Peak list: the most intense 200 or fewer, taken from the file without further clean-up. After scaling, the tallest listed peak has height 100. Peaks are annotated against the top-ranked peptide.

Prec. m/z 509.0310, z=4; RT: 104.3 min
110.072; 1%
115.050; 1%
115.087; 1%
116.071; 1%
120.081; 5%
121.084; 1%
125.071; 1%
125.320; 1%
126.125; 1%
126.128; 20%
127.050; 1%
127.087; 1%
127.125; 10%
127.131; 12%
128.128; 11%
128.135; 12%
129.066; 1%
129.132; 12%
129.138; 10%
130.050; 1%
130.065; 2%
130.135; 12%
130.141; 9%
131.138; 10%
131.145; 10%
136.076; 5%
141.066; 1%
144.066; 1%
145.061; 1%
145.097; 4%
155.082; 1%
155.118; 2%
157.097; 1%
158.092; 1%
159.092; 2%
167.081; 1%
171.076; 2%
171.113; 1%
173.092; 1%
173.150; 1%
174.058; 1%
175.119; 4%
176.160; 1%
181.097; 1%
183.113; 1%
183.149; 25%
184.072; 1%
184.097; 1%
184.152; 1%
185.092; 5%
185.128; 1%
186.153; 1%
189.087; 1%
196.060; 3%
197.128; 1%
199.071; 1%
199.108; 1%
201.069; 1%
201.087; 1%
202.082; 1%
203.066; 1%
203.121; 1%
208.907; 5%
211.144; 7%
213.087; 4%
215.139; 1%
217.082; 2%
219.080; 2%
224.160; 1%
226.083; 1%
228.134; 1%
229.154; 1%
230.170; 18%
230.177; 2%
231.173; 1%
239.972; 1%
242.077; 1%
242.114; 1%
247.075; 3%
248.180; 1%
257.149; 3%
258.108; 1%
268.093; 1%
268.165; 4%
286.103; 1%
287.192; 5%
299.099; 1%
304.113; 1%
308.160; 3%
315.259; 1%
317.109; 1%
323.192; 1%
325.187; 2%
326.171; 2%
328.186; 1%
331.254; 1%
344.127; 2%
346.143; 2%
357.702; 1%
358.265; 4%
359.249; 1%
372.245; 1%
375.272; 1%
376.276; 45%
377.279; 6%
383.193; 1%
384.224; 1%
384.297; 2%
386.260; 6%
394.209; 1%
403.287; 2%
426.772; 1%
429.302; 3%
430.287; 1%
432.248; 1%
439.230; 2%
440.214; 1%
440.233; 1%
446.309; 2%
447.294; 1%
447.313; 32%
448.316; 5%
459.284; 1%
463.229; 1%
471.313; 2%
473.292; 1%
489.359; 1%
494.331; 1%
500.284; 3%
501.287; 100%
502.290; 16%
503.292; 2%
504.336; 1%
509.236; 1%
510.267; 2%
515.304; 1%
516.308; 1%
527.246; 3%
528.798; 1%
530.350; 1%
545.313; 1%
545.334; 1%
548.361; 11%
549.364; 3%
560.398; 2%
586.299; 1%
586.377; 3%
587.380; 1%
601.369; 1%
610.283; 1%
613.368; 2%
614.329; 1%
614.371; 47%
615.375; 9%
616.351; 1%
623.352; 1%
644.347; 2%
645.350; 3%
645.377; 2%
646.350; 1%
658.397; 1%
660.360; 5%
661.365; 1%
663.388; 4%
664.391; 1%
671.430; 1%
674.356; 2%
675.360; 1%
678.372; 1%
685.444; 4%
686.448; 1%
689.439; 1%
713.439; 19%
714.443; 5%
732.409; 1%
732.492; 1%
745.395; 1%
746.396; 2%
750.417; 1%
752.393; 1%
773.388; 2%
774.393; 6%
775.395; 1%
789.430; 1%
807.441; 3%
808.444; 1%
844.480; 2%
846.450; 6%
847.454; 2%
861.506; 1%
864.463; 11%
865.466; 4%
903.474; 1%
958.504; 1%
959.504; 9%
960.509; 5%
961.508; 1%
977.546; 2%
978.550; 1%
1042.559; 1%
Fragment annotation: 115.050 GG internal | 126.125 reporter | 126.128 reporter | 127.050 GS-H2O internal | 127.125 reporter | 127.131 reporter | 128.128 reporter | 128.135 reporter | 129.132 reporter | 129.138 reporter | 130.135 reporter | 130.141 reporter | 131.138 reporter | 131.145 reporter | 145.061 GS internal | 145.097 TA-CO internal | 155.082 TA-H2O internal | 171.113 LG internal | 173.092 TA internal | 183.149 PL-CO internal | 184.072 GGS-H2O internal | 184.152 PL-CO internal M+1 | 185.092 DP-CO internal | 189.087 DT-CO internal | 199.071 DT-H2O internal | 202.082 GGS internal | 203.066 SD internal | 211.144 PL internal | 213.087 DP internal | 217.082 DT internal | 219.080 MD-CO internal | 224.160 y2^2+ | 228.134 LGG internal | 230.170 cleaved tag | 231.173 cleaved tag M+1 | 247.075 MD internal | 268.165 PLG internal | 286.103 SDT-H2O internal | 287.192 b1 | 304.113 SDT internal | 317.109 GGSD internal | 323.192 y4-H2O^2+ | 325.187 PLGG internal | 326.171 DPL internal | 328.186 VDI internal | 344.127 MDP internal | 346.143 VMD internal | 358.265 a2 | 359.249 y1-NH3 | 376.276 y1 | 377.279 y1 M+1 | 383.193 DPLG internal | 386.260 b2 | 429.302 y2-H2O | 430.287 y2-NH3 | 447.313 y2 | 448.316 y2 M+1 | 473.292 a3 | 501.287 b3 | 502.290 b3 M+1 | 503.292 b3 M+2 | 527.246 PLGGSD internal | 528.798 y9-H2O^2+ | 530.350 y3-H2O | 548.361 y3 | 549.364 y3 M+1 | 586.377 a4 | 587.380 a4 M+1 | 614.371 b4 | 615.375 b4 M+1 | 645.377 y4-H2O | 663.388 y4 | 664.391 y4 M+1 | 678.372 p^3+ | 685.444 a5 | 686.448 a5 M+1 | 713.439 b5 | 714.443 b5 M+1 | 732.409 y5-H2O | 750.417 y5 | 789.430 y6-H2O | 807.441 y6 | 808.444 y6 M+1 | 844.480 b6 | 846.450 y7-H2O | 847.454 y7-H2O M+1 | 864.463 y7 | 865.466 y7 M+1 | 959.504 b7 | 960.509 b7 M+1 | 961.508 b7 M+2 | 977.546 y8 | 978.550 y8 M+1
Assignment: [TMT6plex]-GVDIVMDPLGGSDTAK[TMT6plex]
Certainty: 99%
Molecular formula: C82[13C]8H151N19[15N]2O29S; Precursor mass error: +1.6 ppm; Explained intensity: 80%; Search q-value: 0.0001; Species: Homo sapiens; Observed mass: 2032.095 Da

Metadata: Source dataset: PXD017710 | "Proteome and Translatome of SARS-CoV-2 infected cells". The specimen is from Homo sapiens. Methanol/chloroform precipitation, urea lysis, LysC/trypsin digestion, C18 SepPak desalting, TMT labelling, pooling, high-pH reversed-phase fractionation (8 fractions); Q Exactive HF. Sample details: run type: fraction series; material: cells; fraction: 3. Protease: trypsin. Note that the data were acquired on Q Exactive HF with HCD fragmentation.